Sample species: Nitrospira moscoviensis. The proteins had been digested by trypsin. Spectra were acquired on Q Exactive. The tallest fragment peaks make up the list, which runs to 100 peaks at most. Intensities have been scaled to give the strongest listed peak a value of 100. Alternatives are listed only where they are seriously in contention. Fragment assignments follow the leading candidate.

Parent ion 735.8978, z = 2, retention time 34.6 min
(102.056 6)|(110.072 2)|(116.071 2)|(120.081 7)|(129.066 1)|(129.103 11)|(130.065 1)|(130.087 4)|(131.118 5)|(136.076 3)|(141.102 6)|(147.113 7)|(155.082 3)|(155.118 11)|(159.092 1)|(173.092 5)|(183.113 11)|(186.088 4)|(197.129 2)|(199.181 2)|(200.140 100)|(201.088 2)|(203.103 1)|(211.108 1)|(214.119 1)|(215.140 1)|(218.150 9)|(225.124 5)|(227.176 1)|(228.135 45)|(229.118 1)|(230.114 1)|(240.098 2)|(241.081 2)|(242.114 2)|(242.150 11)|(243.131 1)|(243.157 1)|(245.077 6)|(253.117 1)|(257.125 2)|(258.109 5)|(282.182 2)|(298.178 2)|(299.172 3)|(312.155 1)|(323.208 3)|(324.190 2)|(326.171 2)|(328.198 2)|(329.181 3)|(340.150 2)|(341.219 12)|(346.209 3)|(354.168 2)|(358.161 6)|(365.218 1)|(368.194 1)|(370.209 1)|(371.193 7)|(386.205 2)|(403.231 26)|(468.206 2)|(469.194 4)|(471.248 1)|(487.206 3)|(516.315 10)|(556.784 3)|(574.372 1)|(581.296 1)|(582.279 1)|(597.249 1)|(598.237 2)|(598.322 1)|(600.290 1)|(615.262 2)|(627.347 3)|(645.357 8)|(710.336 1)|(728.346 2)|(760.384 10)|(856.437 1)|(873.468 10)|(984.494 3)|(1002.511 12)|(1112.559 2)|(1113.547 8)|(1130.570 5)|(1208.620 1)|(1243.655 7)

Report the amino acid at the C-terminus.
That is lysine (K).

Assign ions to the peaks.
- y1 +K, 147.113
- y2 +A, 218.150
- y3 +Q, 346.209
- y4 +G, 403.231
- y5 +I, 516.315
- y6 +E, 645.357
- y7 +D, 760.384
- y8 +L, 873.468
- y9 +E, 1002.511
- y10 +Q, 1130.570
- y11 +L, 1243.655
- b2 +NI, 228.135
- b3 +L, 341.219
- b5 +QE, 598.322
- y1-H2O, 129.103
- y1-NH3, 130.087
- y3-H2O, 328.198
- y3-NH3, 329.181
- y4-NH3, 386.205
- y6-H2O, 627.347
- y8-NH3, 856.437
- y9-H2O, 984.494
- y10-H2O, 1112.559
- y10-NH3, 1113.547
- y10-H2O++, 556.784
- b2-NH3, 211.108
- b3-H2O, 323.208
- b3-NH3, 324.190
- b5-NH3, 581.296
- a2, 200.140
- int. GQ, 186.088
- int. IL-CO, 199.181
- int. IL, 227.176
- int. LD, 229.118
- int. QE-CO, 230.114
- int. QE-H2O, 240.098
- int. LQ, 242.150
- int. DE, 245.077
- int. GQA, 257.125
- int. QE, 258.109
- int. IGQ, 299.172
- int. ELD-H2O, 340.150
- int. ELD, 358.161
- int. IGQA, 370.209
- int. LQE, 371.193
- int. LDEI, 471.248
- int. ELDE, 487.206
- immonium E, 102.056

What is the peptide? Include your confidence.
1. NILQELDEIGQAK, probability 99%